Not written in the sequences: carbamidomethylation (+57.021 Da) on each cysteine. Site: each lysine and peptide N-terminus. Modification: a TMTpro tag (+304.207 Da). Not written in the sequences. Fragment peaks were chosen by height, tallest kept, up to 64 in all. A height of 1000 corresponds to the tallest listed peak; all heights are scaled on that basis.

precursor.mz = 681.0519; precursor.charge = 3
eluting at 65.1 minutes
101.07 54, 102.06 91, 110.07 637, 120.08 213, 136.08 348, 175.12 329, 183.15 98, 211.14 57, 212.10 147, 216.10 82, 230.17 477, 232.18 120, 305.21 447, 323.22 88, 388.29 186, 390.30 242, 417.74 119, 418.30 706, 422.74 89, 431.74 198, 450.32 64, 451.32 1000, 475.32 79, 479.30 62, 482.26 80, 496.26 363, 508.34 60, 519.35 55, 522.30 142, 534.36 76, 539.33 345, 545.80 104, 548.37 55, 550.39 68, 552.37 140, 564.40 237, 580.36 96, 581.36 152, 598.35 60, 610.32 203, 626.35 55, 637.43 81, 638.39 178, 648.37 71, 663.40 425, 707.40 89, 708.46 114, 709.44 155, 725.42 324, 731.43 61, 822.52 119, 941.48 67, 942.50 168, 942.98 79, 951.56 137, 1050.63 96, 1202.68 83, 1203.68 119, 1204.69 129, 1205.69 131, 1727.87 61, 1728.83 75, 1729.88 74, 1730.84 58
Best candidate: LGYSHEVELAVPPAVR (0.99)
Mods: only the fixed ones
Formula: C87[13C]7H150N22[15N]2O26
Monoisotopic mass: 2040.1329 Da
Explained intensity: 49%
Bonds covered: 11 of 15
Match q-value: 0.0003
Observed mass: 2040.134 Da
Peak labels:
101.07 54 none, 102.06 91 imm(E), 110.07 637 imm(H), 120.08 213 none, 136.08 348 imm(Y), 175.12 329 y1, 183.15 98 none, 211.14 57 none, 212.10 147 none, 216.10 82 none, 230.17 477 none, 232.18 120 none, 305.21 447 intact tag, 323.22 88 none, 388.29 186 none, 390.30 242 a1, 417.74 119 none, 418.30 706 b1, 422.74 89 b5-H2O^2, 431.74 198 b5^2, 450.32 64 none, 451.32 1000 none, 475.32 79 b2, 479.30 62 none, 482.26 80 none, 496.26 363 b6^2, 508.34 60 none, 519.35 55 none, 522.30 142 y5-NH3, 534.36 76 none, 539.33 345 y5, 545.80 104 b7^2, 548.37 55 none, 550.39 68 none, 552.37 140 none, 564.40 237 none, 580.36 96 none, 581.36 152 none, 598.35 60 none, 610.32 203 b8^2, 626.35 55 none, 637.43 81 none, 638.39 178 b3, 648.37 71 none, 663.40 425 none, 707.40 89 b4-H2O, 708.46 114 none, 709.44 155 y7, 725.42 324 b4, 731.43 61 none, 822.52 119 y8, 941.48 67 none, 942.50 168 none, 942.98 79 none, 951.56 137 y9, 1050.63 96 y10, 1202.68 83 none, 1203.68 119 none, 1204.69 129 none, 1205.69 131 none, 1727.87 61 none, 1728.83 75 none, 1729.88 74 none, 1730.84 58 none

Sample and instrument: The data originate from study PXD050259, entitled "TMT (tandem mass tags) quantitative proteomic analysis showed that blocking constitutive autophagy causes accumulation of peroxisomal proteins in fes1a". This one is from Arabidopsis thaliana. Experimental condition: material: seedlings; medium: MS solid medium. Peptides were generated by digestion with trypsin. Recorded with HCD fragmentation (instrument: Q Exactive HF).